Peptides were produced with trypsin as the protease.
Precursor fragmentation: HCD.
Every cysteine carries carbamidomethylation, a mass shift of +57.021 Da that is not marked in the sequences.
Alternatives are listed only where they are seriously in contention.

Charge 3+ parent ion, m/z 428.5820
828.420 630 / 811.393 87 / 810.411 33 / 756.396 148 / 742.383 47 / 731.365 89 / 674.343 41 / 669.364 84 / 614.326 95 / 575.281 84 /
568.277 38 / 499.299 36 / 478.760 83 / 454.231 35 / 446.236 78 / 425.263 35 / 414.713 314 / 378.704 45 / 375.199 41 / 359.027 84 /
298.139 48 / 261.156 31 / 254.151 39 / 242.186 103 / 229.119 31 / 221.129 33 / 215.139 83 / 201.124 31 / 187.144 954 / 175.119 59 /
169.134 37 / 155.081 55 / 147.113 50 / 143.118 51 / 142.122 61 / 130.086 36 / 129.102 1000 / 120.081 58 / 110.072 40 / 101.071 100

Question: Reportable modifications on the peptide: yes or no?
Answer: No, none to report.

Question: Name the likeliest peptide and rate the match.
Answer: TILKPGVEANNK (confidence 99%)

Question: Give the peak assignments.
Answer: 147.113 is y1; 261.156 is y2; 375.199 is y3; 446.236 is y4; 575.281 is y5; 674.343 is y6; 731.365 is y7; 828.420 is y8; 414.713 is y8^2+; 478.760 is y9^2+; 215.139 is b2; 129.102 is y1-18; 130.086 is y1-17; 810.411 is y8-18; 811.393 is y8-17; 187.144 is a2; 155.081 is PG internal; 201.124 is VE-28 internal; 229.119 is VE internal; 242.186 is LK internal; 254.151 is PGV internal; 454.231 is PGVEA internal

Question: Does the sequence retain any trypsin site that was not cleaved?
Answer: Zero.

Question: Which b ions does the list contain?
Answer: b2.